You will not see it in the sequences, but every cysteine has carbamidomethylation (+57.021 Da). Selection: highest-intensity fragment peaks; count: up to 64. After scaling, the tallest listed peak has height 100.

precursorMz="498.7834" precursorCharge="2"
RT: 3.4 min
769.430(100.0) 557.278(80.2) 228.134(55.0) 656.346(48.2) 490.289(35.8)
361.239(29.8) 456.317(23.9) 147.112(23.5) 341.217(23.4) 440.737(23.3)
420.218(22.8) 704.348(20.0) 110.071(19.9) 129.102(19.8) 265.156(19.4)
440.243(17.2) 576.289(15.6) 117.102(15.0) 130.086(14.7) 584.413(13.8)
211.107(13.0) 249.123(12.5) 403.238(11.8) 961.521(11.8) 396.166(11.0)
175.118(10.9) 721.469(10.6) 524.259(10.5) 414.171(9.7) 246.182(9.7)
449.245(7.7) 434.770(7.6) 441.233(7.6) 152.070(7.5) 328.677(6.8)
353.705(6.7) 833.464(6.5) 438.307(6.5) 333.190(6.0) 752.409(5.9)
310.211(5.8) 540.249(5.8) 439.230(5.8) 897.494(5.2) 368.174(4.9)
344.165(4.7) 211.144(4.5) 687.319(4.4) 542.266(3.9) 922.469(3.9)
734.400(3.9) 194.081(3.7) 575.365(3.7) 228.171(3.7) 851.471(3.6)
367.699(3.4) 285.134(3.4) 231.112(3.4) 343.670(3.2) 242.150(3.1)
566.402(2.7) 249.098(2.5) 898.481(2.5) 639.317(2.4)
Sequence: VQLVHSGTR
Chance of being right: 99%
Modified residues: none
Molecular formula: C42H73N15O13
Bond coverage: 7 of 8
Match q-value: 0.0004
Ion assignments:
769.43	y7
557.28	y5
228.13	b2
656.35	y6
341.22	b3
440.74	y8-NH3++
420.22	y4
110.07	imm. H
440.24	y8-H2O++
211.11	b2-NH3
175.12	y1
449.25	y8++
328.68	y6++
333.19	y3
752.41	y7-NH3
540.25	y5-NH3
897.49	y8
242.15	int QL
639.32	y6-NH3
Further peaks fit a co-eluting peptide: EFHKPLVK, charge 2, m/z 499.30; its peaks: y1 147.11, y2 246.18, y4 456.32, y5 584.41, y6 721.47, b7 851.47

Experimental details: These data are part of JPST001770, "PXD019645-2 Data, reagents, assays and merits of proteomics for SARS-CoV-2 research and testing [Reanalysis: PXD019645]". Cell line proteomes, deep-scale with peptide fractionation; LC-MS/MS on an Orbitrap Fusion Lumos; reanalysed with MaxQuant. Proteins were cut into peptides with trypsin. Analysis was carried out on Orbitrap Fusion Lumos.